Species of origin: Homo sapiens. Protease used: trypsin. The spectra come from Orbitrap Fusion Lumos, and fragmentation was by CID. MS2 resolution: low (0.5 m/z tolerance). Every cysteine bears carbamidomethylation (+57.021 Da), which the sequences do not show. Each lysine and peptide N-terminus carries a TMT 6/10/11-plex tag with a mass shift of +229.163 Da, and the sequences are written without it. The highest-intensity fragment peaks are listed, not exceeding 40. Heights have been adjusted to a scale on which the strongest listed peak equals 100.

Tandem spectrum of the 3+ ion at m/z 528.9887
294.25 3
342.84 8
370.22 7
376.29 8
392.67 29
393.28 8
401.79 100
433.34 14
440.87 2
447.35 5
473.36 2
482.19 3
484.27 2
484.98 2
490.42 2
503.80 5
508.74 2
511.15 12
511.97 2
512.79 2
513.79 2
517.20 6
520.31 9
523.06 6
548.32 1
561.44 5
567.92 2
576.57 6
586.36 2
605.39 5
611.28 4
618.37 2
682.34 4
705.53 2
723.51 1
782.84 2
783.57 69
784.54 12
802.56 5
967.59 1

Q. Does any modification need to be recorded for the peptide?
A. No, none to report.

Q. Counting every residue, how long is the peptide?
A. 11 residues long.

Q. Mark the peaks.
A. 342.84 (b4 2+) | 376.29 (y1) | 392.67 (b5 2+ or y6-H2O 2+) | 401.79 (y6 2+) | 433.34 (y2) | 490.42 (b2) | 523.06 (precursor-H2O 3+) | 561.44 (y3) | 605.39 (b10 2+) | 618.37 (y4) | 705.53 (y5) | 783.57 (b5) | 784.54 (b5 isotope) | 802.56 (y6)

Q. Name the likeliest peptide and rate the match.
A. LFPPVPSGQGK
Confidence in the match: 0.99

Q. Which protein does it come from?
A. Glutamate-rich protein 1 (ERICH1, Q86X53), residues 17 to 27.

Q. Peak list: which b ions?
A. b2, b4, b5 and b10.

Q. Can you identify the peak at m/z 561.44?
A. m/z 561.44 is identified as y3, representing the last 3 residues (QGK), charge 1+.